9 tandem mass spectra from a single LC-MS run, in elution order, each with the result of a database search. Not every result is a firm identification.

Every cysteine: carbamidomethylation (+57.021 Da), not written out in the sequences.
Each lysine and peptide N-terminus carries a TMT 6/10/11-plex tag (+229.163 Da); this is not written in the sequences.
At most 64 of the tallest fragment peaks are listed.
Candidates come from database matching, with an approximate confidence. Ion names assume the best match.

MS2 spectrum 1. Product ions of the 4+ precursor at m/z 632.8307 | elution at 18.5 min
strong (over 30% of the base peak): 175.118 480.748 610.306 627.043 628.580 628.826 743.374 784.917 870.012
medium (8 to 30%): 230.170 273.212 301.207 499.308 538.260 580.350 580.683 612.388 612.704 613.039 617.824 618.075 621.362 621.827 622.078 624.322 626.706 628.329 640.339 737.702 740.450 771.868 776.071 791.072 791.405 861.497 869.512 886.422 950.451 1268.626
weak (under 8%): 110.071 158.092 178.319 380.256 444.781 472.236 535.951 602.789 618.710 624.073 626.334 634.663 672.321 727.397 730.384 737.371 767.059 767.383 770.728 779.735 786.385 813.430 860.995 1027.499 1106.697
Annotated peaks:
y8^2: 480.748
b12^2: 784.917
y19^3: 743.374
precursor-NH3^4: 628.580
y1: 175.118
precursor-NH3^4+i: 628.826
y5: 610.306
intact tag: 230.170
precursor-H2O^4: 628.329
b3: 499.308
b1: 301.207
b4: 612.388
a1: 273.212
y13-NH3^2: 771.868
b5: 740.450
y9^2: 538.260
y16-NH3^2: 950.451
b15^3: 640.339
b11^2: 727.397
y8-NH3^2: 472.236
b13^2: 813.430
imm(H): 110.071
y1-NH3: 158.092
y10^2: 602.789
y11-NH3^2: 672.321
Best candidate: APTIQTQAQREDGHRPNSHR
ID confidence: 99%
Precursor error: -0.7 ppm
From protein: RNA polymerase II-associated factor 1 homolog (PAF1, Q8N7H5)

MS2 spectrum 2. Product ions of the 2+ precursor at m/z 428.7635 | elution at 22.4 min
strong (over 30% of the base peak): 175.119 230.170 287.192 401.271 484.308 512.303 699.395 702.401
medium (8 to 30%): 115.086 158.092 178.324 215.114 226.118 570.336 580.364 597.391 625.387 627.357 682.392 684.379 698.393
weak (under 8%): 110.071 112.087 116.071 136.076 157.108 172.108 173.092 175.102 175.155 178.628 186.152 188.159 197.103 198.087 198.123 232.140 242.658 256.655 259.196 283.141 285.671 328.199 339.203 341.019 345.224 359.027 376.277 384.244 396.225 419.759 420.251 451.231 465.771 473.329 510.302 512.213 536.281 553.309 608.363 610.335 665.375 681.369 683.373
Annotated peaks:
b4: 512.303
y1: 175.119
intact tag: 230.170
b1: 287.192
a4: 484.308
y1-NH3: 158.092
b5: 625.387
a5: 597.391
y6: 570.336
PAG internal: 226.118
y2-NH3: 215.114
y3-NH3: 328.199
y2: 232.140
y6-NH3: 553.309
a1: 259.196
y3: 345.224
b2: 384.244
imm(R-NH3): 112.087
PAGI internal: 339.203
precursor-H2O^2: 419.759
y6^2: 285.671
PAGIG internal: 396.225
y1-H2O: 157.108
precursor-NH3^2: 420.251
Best candidate: GPAGIGR
ID confidence: 60%
Other candidates: GPAGLGR - 30%
Leucine and isoleucine cannot be told apart here.

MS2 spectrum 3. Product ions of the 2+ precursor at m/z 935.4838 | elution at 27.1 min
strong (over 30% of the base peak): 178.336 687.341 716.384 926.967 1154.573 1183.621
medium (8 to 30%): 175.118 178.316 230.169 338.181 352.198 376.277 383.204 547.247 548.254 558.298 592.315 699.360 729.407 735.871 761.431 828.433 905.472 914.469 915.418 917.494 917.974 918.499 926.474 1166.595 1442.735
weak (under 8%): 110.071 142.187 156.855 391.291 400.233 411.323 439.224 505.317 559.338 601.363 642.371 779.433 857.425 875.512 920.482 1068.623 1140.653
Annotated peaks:
precursor-NH3^2: 926.967
y11: 1154.573
b4: 716.384
y6: 687.341
b9: 1183.621
precursor-H2O^2: 926.474
b4-NH3: 699.360
y1: 175.118
y3-NH3: 383.204
y5: 558.298
intact tag: 230.169
b12^2: 735.871
b9^2: 592.315
b9-NH3: 1166.595
b3: 601.363
y3: 400.233
Best candidate: SQRDPLAADESAPQR
ID confidence: 90%
Precursor error: -0.7 ppm
From protein: Protein LTV1 homolog (LTV1, Q96GA3)

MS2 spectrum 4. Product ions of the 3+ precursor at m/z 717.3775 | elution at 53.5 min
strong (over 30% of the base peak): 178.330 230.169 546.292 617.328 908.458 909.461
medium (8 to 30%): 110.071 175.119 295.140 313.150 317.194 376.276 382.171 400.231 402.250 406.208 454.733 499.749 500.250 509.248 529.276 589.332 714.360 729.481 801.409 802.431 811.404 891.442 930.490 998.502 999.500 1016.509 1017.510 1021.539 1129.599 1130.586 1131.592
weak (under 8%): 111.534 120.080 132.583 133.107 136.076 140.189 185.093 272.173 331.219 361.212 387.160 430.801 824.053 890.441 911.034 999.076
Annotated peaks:
y8+i: 909.461
b4: 617.328
y8: 908.458
b3: 546.292
intact tag: 230.169
y3: 400.231
b8-H2O+i: 999.500
y7: 811.404
y8^2: 454.733
b8-H2O: 998.502
b8+i: 1017.510
b8: 1016.509
y6: 714.360
a4: 589.332
b6: 801.409
y8-NH3: 891.442
y9: 1021.539
PSQ internal: 313.150
y1: 175.119
b9: 1129.599
y7^2: 406.208
PSQ-H2O internal: 295.140
y8-H2O: 890.441
y2: 272.173
b1: 361.212
PS internal: 185.093
Best candidate: MGQAPSQSLLPPAQDQPR
ID confidence: 99%
Precursor error: -2.1 ppm
From protein: Serine/arginine repetitive matrix protein 2 (SRRM2, Q9UQ35)

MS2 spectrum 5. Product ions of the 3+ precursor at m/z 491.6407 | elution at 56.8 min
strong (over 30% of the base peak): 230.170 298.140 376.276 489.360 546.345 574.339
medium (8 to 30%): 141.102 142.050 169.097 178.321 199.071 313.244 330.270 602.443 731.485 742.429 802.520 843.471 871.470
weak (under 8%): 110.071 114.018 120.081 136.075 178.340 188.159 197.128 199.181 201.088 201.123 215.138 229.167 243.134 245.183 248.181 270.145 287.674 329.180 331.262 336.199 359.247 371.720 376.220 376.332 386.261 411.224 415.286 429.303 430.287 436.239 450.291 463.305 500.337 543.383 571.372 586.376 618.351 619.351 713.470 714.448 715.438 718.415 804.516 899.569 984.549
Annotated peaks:
intact tag: 230.170
y1: 376.276
y2: 489.360
y3: 602.443
b6: 871.470
y4: 731.485
y5: 802.520
b5: 742.429
a6: 843.471
y4-H2O: 713.470
b7: 984.549
y2^2: 245.183
y1-NH3: 359.247
Best candidate: AQLEAELLK
ID confidence: 75%

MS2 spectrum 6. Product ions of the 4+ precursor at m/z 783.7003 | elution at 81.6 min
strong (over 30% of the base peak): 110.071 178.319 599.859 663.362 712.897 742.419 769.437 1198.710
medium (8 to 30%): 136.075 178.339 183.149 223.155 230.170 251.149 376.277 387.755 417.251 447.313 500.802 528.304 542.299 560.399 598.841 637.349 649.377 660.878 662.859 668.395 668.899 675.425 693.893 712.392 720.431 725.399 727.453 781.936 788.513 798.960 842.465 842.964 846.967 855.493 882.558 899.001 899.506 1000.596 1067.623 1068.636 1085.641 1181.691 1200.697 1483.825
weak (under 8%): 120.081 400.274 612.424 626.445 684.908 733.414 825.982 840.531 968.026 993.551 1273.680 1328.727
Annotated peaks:
y13-NH3^2: 769.437
b10: 1198.710
imm(H): 110.071
y9^2: 599.859
intact tag: 230.170
y14^2+i: 842.964
b5: 727.453
y14^2: 842.465
y15^2+i: 899.506
b9: 1085.641
b11^2+i: 668.899
y12^2: 720.431
y15^2: 899.001
b9-H2O+i: 1068.636
b11^2: 668.395
y9-NH3: 1181.691
b9-H2O: 1067.623
b14^2: 846.967
b4: 612.424
y11^2: 684.908
b2: 400.274
b6: 840.531
Best candidate: AVLVDLSGTLHIEDAAVPGAQEALKR
ID confidence: 90%
Precursor error: -1.1 ppm
From protein: Haloacid dehalogenase-like hydrolase domain-containing protein 2 (HDHD2, Q9H0R4)

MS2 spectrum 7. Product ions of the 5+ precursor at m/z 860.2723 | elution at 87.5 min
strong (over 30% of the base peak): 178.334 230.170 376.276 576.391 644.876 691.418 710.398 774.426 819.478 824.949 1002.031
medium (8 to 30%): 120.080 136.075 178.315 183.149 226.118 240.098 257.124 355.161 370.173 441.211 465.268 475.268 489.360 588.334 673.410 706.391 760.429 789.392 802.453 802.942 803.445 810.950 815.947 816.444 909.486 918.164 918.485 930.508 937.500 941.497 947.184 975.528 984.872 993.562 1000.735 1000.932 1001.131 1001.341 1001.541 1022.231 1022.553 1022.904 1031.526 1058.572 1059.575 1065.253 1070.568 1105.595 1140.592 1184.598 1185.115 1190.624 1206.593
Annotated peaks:
y1: 376.276
b12^2: 824.949
b11^2: 774.426
y4: 691.418
y3: 576.391
b9^2: 644.876
b16^2: 1002.031
b10^2: 710.398
intact tag: 230.170
y5: 819.478
y2: 489.360
y7-NH3: 1001.541
b12-NH3^2: 816.444
b12-H2O^2: 815.947
b8^2: 588.334
imm(Y): 136.075
PAGE internal: 355.161
imm(F): 120.080
y5-NH3: 802.453
y25^3: 1065.253
b15^2: 937.500
QQ internal: 257.124
PAG internal: 226.118
y6-NH3: 930.508
b23^3: 1022.231
y6-H2O^2: 465.268
y4-H2O: 673.410
b17^2: 1058.572
y8: 1105.595
Best candidate: LVTREEFAIMQTPAGELYDKSIIQSAQQDSIK
ID confidence: 99%
Precursor error: -0.8 ppm
From protein: Stalled ribosome sensor GCN1 (GCN1, Q92616)

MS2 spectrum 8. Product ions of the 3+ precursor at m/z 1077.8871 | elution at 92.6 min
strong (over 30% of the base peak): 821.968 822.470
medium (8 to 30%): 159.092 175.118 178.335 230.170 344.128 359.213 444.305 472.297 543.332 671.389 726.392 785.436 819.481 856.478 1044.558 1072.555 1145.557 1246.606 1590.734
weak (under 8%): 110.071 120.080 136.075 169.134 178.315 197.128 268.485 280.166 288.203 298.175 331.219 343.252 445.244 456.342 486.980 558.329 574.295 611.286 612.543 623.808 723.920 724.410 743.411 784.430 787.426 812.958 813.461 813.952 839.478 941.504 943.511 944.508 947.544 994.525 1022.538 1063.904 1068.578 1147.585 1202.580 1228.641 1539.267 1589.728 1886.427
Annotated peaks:
y14^2+i: 822.470
y14^2: 821.968
y3: 444.305
intact tag: 230.170
b9: 1145.557
y1: 175.118
b1: 359.213
b4: 671.389
b2: 472.297
PMD internal: 344.128
b3: 543.332
b10: 1246.606
b5: 785.436
y6-NH3: 726.392
b6: 856.478
imm(F): 120.080
y9-NH3: 1068.578
y14-NH3^2: 813.461
PV internal: 197.128
y2: 331.219
b7+i: 944.508
b13: 1589.728
y6: 743.411
b7: 943.511
PVT internal: 298.175
y4^2: 280.166
PVTF internal: 445.244
y7-NH3: 839.478
y14-H2O^2: 812.958
PV-CO internal: 169.134
PVTFI internal: 558.329
Best candidate: ELAQNASSDTPMDPVTFIQTLPSDLRR
ID confidence: 99%
Precursor error: -1.5 ppm
From protein: E3 ubiquitin-protein ligase HUWE1 (HUWE1, Q7Z6Z7)

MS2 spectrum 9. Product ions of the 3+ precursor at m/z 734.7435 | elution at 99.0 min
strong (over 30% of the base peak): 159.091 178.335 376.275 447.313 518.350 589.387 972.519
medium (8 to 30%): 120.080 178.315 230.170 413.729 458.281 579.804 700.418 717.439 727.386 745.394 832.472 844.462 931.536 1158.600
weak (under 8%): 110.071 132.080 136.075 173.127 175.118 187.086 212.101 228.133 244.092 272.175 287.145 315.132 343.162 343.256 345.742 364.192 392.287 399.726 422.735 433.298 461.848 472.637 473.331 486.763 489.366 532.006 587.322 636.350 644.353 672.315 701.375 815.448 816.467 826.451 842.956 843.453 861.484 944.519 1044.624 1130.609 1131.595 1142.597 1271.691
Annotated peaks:
b7: 972.519
imm(W): 159.091
y3: 518.350
y2: 447.313
y1: 376.275
y4: 589.387
b5: 745.394
b6: 844.462
y6: 832.472
intact tag: 230.170
b8: 1158.600
y7: 931.536
y5: 717.439
b5-H2O: 727.386
y5-NH3: 700.418
b2: 458.281
a7: 944.519
b6-H2O: 826.451
a6: 816.467
b9: 1271.691
b3: 587.322
VDQ internal: 343.162
y8: 1044.624
a8: 1130.609
DQ internal: 244.092
DQA internal: 315.132
y6-NH3: 815.448
VQ internal: 228.133
b1: 343.256
Best candidate: LDEGTVQWIVDQAAAK
ID confidence: 99%
Precursor error: -0.5 ppm
From protein: Myotubularin-related protein 5 (SBF1, O95248)

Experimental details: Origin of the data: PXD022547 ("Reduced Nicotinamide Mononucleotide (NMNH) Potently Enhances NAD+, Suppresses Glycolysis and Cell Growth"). Source organism: Homo sapiens. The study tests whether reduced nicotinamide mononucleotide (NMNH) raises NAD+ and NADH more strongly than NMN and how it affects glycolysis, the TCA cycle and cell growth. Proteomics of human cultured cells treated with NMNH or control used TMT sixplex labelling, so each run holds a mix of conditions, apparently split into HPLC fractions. The sample: material: cultured cells. Protein cleavage by trypsin. The instrument was Orbitrap Fusion Lumos, and the fragmentation method was HCD.